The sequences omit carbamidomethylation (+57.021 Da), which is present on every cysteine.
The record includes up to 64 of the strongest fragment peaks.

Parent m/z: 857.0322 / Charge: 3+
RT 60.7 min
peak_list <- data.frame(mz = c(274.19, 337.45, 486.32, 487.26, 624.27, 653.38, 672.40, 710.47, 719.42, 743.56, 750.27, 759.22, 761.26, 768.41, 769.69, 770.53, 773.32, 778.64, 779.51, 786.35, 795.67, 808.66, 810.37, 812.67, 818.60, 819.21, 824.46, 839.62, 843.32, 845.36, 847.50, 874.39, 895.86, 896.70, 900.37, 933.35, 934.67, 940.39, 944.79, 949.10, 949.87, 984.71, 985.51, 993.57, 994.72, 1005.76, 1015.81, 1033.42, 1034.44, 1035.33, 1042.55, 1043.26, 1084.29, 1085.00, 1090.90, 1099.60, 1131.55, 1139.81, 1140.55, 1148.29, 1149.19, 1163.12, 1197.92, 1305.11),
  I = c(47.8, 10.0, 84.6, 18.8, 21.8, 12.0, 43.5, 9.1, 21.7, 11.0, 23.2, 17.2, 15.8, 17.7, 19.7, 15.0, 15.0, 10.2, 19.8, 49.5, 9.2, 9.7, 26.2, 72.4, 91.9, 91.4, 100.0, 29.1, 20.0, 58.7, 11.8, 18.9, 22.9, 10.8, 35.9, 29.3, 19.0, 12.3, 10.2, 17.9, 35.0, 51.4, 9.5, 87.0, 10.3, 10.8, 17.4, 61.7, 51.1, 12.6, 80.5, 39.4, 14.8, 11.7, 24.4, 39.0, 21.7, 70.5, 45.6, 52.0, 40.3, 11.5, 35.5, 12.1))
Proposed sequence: SSARS[Phospho]PLS[Phospho]PFDTETFNWPDVR, probability 0.75 or SS[Phospho]ARSPLS[Phospho]PFDTETFNWPDVR, probability 0.10 or S[Phospho]SARSPLS[Phospho]PFDTETFNWPDVR, probability 0.05
The doubt is over which residue is modified.
Protein match: Pleckstrin homology domain-containing family G member 3 (Plekhg3, Q4VAC9)
Fragment matches (top candidate): 274.19 y2 | 486.32 y4 | 487.26 y4 M+1 | 653.38 b11 2+ | 672.40 y5 | 719.42 b13-H3PO4 2+ | 759.22 b13-H2O 2+ | 761.26 b7-H2O | 768.41 b13 2+ or y6-H2O | 779.51 b7 | 786.35 y6 | 812.67 y13 2+ | 818.60 b14 2+ | 824.46 prec-H3PO4 3+ | 843.32 b15-H3PO4 2+ | 895.86 y14 2+ | 900.37 b16-H3PO4 2+ | 933.35 y7 | 940.39 b16-H2O 2+ | 949.87 b16 2+ | 993.57 b17-H3PO4 2+ | 1033.42 b17-H2O 2+ | 1042.55 b17 2+ | 1043.26 b9 | 1084.29 y17 2+ | 1090.90 b18 2+ | 1099.60 b19-H3PO4 2+ | 1148.29 b19 2+ | 1197.92 b20 2+ or y19 2+

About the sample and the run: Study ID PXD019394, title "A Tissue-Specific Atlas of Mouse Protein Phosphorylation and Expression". Species of origin: Mus musculus. The sample: run type: fraction series; material: testis; extract: phosphopeptides, SCX-IMAC enrichment; fraction: 4. Protease: trypsin. Mass spectrometer: LTQ Orbitrap. Fragmentation method: CID. Fragment masses are of low resolution, good to about 0.5 m/z.